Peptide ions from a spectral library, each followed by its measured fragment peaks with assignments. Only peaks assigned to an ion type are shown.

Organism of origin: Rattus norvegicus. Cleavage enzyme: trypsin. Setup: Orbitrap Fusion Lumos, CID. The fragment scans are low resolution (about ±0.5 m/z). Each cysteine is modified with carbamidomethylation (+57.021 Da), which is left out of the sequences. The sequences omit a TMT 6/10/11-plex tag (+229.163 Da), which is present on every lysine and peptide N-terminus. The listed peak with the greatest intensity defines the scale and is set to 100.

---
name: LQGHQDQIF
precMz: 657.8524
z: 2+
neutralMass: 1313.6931
x: [397.23, 454.72, 518.76, 575.36, 637.28, 649.07, 665.36, 793.41, 908.45, 1036.53]
RelativeIntensity: [3.9, 7.5, 83.8, 100.0, 2.6, 16.1, 3.5, 7.3, 7.6, 1.7]
label: ["b5 2+", "b6 2+", "b7 2+", "b8 2+", "a4", "p-H2O 2+", "b4", "b5", "b6", "b7"]
Assignment confidence: very high

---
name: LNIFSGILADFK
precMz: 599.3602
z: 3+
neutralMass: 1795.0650
x: [376.23, 377.20, 411.85, 487.87, 523.30, 524.28, 544.42, 579.93, 620.34, 621.25, 628.45, 637.42, 638.34, 639.39, 691.39, 692.32, 709.37, 710.29, 711.03, 717.37, 718.38, 822.43, 861.49, 974.57, 975.47]
RelativeIntensity: [35.1, 2.6, 5.5, 29.0, 27.5, 3.7, 89.6, 100.0, 4.6, 1.3, 3.6, 19.7, 45.8, 6.7, 3.6, 1.4, 26.4, 6.1, 39.0, 5.5, 1.3, 5.8, 5.8, 20.7, 7.0]
label: ["y1", "y1 13C", "y5 2+", "b7 2+ or y7-H2O 2+", "y2", "y2 13C", "b8 2+", "b9 2+", "y3-H2O", "y3-H2O 13C", "b10-H2O 2+", "b10 2+", "y3", "y3 13C", "y4-H2O", "y4-H2O 13C", "y4", "y4 13C", "b11 2+", "b4", "b4 13C", "y5", "b6", "b7", "b7 13C"]
Assignment confidence: very high

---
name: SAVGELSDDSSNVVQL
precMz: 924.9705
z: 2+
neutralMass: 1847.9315
x: [359.24, 487.32, 572.40, 659.40, 673.46, 746.26, 747.29, 786.53, 845.51, 976.52, 988.57, 989.58, 1063.55, 1103.53, 1104.50, 1176.59, 1363.67, 1391.65, 1392.69, 1490.72, 1589.87]
RelativeIntensity: [7.1, 9.5, 3.0, 3.3, 6.5, 100.0, 9.9, 18.3, 3.7, 5.3, 4.7, 2.9, 3.1, 5.7, 2.9, 3.1, 4.4, 4.7, 2.7, 11.0, 12.4]
label: ["y3", "b3", "y5", "y6", "b5", "y7", "y7 13C", "b6", "a7", "y9", "b8", "b8 13C", "y10", "b9", "b9 13C", "y11", "a12", "b12", "b12 13C", "b13", "b14"]
Assignment confidence: very high